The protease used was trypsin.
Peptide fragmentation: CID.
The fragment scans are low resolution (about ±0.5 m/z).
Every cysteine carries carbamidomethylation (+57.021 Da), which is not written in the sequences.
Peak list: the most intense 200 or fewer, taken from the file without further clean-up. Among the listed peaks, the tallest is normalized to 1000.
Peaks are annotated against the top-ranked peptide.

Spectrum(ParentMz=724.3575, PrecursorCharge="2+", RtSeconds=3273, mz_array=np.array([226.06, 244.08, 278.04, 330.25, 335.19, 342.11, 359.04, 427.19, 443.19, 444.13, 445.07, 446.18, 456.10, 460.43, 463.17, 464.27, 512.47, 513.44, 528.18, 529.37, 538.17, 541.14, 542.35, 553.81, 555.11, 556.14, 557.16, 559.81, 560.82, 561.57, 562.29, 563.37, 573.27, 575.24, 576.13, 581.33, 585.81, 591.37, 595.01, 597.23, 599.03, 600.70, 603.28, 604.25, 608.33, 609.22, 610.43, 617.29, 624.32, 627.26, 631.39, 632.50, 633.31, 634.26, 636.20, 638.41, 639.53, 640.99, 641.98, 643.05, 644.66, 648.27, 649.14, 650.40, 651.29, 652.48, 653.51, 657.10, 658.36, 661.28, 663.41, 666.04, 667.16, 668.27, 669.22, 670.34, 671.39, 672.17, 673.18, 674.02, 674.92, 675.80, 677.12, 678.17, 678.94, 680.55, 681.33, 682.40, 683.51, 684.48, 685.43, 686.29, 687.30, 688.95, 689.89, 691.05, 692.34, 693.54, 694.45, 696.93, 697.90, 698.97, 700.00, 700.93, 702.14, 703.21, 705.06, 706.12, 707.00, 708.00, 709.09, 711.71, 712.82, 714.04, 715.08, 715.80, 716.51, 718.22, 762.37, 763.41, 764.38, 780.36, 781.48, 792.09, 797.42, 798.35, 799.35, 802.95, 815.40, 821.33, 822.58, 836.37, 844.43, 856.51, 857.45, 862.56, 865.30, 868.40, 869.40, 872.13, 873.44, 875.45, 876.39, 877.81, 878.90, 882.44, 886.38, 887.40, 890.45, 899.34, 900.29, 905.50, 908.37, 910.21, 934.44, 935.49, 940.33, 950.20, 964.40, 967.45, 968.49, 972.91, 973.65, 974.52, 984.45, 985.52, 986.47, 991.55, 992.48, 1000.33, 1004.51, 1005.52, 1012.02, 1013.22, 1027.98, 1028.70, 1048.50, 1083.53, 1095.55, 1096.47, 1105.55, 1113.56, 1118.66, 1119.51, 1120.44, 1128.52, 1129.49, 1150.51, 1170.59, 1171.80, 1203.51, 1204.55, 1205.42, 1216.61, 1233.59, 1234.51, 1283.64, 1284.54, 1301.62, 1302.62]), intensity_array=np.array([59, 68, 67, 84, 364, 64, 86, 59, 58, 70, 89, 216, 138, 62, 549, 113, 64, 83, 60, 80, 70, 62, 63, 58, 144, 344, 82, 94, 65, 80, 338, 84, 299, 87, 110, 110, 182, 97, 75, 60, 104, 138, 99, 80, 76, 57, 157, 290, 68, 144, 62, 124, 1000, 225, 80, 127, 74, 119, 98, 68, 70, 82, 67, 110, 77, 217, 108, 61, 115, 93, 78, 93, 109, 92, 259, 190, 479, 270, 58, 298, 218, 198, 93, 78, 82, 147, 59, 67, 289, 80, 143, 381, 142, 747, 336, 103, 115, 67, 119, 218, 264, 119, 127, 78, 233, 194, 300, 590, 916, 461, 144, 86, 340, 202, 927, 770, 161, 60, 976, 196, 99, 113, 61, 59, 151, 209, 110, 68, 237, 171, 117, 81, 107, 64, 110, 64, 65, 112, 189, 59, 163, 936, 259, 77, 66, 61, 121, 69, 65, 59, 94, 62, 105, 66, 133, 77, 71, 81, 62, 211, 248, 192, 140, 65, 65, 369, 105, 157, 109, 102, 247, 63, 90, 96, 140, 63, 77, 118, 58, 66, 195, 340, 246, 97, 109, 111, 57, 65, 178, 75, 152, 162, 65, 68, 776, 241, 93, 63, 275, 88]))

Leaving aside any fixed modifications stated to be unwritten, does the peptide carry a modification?
None to report.

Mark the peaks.
330.25 -> b3; 335.19 -> y3; 427.19 -> b4-NH3; 444.13 -> b4; 446.18 -> y4-NH3; 463.17 -> y4; 464.27 -> y4 M+1; 556.14 -> b5-NH3; 557.16 -> b5-NH3 M+1; 562.29 -> y5; 563.37 -> y5 M+1; 573.27 -> b5; 633.31 -> y6; 634.26 -> y6 M+1; 674.02 -> y12++; 686.29 -> b6; 687.30 -> b6 M+1; 715.08 -> p-H2O++; 762.37 -> y7; 763.41 -> y7 M+1; 798.35 -> b7-NH3; 799.35 -> b7-NH3 M+1; 815.40 -> b7; 857.45 -> y8-H2O; 868.40 -> b8-H2O; 869.40 -> b8-NH3; 875.45 -> y8; 876.39 -> y8 M+1; 886.38 -> b8; 887.40 -> b8 M+1; 967.45 -> b9-H2O; 968.49 -> b9-NH3; 985.52 -> b9; 1004.51 -> y9; 1005.52 -> y9 M+1; 1095.55 -> b10-H2O; 1096.47 -> b10-NH3; 1113.56 -> b10; 1170.59 -> b11; 1216.61 -> y11-NH3; 1233.59 -> y11; 1234.51 -> y11 M+1; 1301.62 -> b12; 1302.62 -> b12 M+1

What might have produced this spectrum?
TLDNELEAVQGMK - very high, 99%

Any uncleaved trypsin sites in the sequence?
No missed cleavages.

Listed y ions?
y3, y4, y5, y6, y7, y8, y9, y11 and y12.

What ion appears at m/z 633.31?
m/z 633.31: y6, the last 6 residues (AVQGMK), charge 1+.

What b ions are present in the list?
b3, b4, b5, b6, b7, b8, b9, b10, b11 and b12.